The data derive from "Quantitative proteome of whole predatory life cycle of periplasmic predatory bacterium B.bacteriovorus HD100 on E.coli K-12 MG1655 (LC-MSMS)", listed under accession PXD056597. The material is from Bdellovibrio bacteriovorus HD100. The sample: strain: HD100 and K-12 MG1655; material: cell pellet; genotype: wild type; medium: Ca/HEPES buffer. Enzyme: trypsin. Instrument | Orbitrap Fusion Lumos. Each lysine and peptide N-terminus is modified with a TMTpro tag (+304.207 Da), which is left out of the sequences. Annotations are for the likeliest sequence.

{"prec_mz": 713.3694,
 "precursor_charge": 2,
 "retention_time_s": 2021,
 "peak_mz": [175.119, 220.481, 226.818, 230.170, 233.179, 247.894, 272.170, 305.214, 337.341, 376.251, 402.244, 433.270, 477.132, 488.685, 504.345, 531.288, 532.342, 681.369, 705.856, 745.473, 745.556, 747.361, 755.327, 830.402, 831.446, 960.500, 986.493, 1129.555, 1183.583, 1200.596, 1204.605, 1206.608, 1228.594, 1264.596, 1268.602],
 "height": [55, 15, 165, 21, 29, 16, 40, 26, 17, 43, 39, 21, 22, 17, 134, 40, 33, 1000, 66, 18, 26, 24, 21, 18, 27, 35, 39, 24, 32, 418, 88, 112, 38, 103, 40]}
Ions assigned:
175.119  y1
305.214  intact tag
376.251  b1
402.244  y3
433.270  b2
504.345  a3
531.288  y4
532.342  b3
681.369  p-64^2+
747.361  y6
830.402  y7-64
831.446  b6-64
960.500  b7-64
986.493  y9-64
Candidate peptides:
1. AGVM[Oxidation]SEEQVR | 90%
Formula: C52[13C]7H101N15[15N]2O21S; Calculated monoisotopic mass: 1424.7254 Da; Precursor error: -0.8 ppm; Intensity explained: 54%; Taxon: Bdellovibrio bacteriovorus